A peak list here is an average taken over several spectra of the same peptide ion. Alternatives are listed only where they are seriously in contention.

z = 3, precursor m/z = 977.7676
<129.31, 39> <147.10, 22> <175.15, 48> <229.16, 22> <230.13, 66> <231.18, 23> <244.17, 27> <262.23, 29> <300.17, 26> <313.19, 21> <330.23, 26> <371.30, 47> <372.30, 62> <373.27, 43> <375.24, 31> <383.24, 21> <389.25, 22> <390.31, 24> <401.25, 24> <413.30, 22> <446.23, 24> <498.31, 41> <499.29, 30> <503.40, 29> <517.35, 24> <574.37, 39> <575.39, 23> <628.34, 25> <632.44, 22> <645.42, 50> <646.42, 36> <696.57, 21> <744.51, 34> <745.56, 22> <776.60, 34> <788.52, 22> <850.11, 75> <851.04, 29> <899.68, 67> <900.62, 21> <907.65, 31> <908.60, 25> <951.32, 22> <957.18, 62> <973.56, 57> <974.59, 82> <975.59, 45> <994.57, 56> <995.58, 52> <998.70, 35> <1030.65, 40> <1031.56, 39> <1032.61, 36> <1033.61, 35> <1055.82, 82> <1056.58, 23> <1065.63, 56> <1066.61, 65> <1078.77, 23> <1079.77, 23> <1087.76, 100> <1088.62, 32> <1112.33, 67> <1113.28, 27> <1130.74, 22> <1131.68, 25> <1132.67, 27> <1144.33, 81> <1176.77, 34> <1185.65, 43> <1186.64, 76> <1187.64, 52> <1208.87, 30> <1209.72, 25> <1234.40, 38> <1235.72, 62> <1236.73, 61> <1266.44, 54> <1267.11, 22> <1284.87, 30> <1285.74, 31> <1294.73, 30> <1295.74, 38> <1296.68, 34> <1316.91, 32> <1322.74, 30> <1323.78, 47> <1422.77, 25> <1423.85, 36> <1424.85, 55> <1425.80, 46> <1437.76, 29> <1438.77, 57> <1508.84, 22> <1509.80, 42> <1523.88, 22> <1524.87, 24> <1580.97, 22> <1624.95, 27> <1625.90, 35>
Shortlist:
* AGGNTDELNM(+15.99)DVFC(+57.02)RPFGSQSELQDK | 99%
Mods: oxidation on M10 and carbamidomethylation on C14; Calculated monoisotopic mass: 2930.2811 Da; Share of listed intensity explained: 25%; Bond coverage: 17 of 25; Order not shown by the fragments: A1-N4, P16-S21
Peaks accounted for: 1087.76 = y18++; 1144.33 = y19++; 850.11 = y14++; 899.68 = y15++; 957.18 = y16++; 1235.72 = y11; 1266.44 = y21++; 645.42 = b7; 1030.65 = y17++; 776.60 = y13++; 1316.91 = y22++; 1208.87 = y20++; 262.23 = y2; 503.40 = y4; 244.17 = y2-H2O; 300.17 = b4; 628.34 = b7-NH3; 390.31 = y3; 401.25 = b5; 147.10 = y1; 632.44 = y5; 696.57 = y12++; 383.24 = b5-H2O

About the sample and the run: organism=Zea mays. Ions fragmented via HCD. Fragments were measured at unit resolution, so match them within 0.5 m/z.